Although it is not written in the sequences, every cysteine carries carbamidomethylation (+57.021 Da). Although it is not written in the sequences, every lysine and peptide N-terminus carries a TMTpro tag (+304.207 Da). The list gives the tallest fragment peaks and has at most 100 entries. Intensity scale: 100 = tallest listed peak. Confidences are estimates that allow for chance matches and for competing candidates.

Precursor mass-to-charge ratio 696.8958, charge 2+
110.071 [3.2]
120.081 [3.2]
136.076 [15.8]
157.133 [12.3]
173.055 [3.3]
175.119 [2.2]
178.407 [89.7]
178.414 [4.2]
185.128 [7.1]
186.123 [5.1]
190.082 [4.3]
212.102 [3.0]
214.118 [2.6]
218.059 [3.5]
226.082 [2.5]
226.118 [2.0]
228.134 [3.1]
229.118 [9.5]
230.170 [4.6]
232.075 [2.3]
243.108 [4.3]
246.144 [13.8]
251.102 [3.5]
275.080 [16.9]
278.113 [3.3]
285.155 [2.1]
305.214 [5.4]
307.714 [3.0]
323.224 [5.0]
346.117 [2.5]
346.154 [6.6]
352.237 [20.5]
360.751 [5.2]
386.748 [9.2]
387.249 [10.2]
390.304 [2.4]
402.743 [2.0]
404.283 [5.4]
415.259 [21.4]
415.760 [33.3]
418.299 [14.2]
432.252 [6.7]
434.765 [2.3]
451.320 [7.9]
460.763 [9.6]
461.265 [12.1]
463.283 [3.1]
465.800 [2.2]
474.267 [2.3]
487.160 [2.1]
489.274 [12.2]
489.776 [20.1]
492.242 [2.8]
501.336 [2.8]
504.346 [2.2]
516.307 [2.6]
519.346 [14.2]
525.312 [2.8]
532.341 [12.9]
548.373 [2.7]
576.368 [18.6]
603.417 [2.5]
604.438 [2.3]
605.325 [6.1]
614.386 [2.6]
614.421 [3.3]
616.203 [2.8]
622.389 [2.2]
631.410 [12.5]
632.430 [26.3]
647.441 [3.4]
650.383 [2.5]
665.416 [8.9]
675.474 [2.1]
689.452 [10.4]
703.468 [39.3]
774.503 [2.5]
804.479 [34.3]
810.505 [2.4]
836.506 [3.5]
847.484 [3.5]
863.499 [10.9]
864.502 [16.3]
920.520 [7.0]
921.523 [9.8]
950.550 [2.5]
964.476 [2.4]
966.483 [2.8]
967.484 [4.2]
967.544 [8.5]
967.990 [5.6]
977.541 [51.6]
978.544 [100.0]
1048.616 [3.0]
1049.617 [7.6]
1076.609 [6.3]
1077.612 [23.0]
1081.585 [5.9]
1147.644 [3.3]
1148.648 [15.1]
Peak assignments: 214.118 is int. GGV | 228.134 is y2-H2O | 229.118 is y2-NH3 | 246.144 is y2 | 275.080 is int. CGG | 285.155 is int. GGVA | 305.214 is tag ion | 346.117 is int. ACGG | 390.304 is a1 | 418.299 is b1 | 501.336 is b2-H2O | 519.346 is b2 | 604.438 is a3 | 614.421 is b3-H2O | 632.430 is b3 | 675.474 is a4 | 703.468 is b4 | 863.499 is b5 | 920.520 is b6 | 977.541 is b7 | 1048.616 is a8 | 1076.609 is b8 | 1147.644 is b9
Candidate sequences:
#1 LTLACGGVALN: 0.99
PTMs: only the fixed ones
Molecular formula: C54[13C]7H106N14[15N]2O18S
Calculated monoisotopic mass: 1391.7767 Da
Share of listed intensity explained: 25%
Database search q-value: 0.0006
Measured neutral mass: 1391.777 Da
Specificity: one end was not made by the enzyme

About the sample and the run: The sample was obtained from Homo sapiens. The sample: strain: HCT116; material: cell lysate; extract: soluble fraction after 48-58 °C heat gradient; multiplexed treatments: water control, O-acetyl-ADP-ribose, ADP-ribose, nicotinamide, NAD, AMP (1 mM each). Proteins were cut into peptides with trypsin. How were the spectra acquired? On Orbitrap Fusion Lumos, using HCD.